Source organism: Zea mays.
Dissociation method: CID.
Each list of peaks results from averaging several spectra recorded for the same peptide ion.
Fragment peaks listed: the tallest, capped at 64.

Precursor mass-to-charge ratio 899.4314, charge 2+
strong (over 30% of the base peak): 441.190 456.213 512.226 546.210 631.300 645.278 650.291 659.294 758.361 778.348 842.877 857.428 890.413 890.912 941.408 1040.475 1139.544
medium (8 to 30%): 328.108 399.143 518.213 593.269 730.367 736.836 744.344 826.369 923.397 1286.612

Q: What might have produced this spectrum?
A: LPDDAFVVYQGHHGDK (99%)

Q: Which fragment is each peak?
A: 456.21 is y4, 593.27 is y5, 650.29 is y6, 778.35 is y7, 941.41 is y8, 1040.48 is y9, 1139.54 is y10, 1286.61 is y11, 736.84 is y13 2+, 842.88 is y15 2+, 441.19 is b4, 512.23 is b5, 659.29 is b6, 758.36 is b7, 857.43 is b8, 826.37 is b15 2+, 923.40 is y8-H2O, 631.30 is a6, 730.37 is a7, 890.41 is parent-H2O 2+, 890.91 is parent-NH3 2+, 328.11 is int(PDD), 399.14 is int(PDDA), 546.21 is int(PDDAF), 645.28 is int(PDDAFV)

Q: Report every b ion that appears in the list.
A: b4, b5, b6, b7, b8 and b15.

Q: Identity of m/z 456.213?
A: The peak at m/z 456.213 is y4: the last 4 residues (HGDK), charge 1+.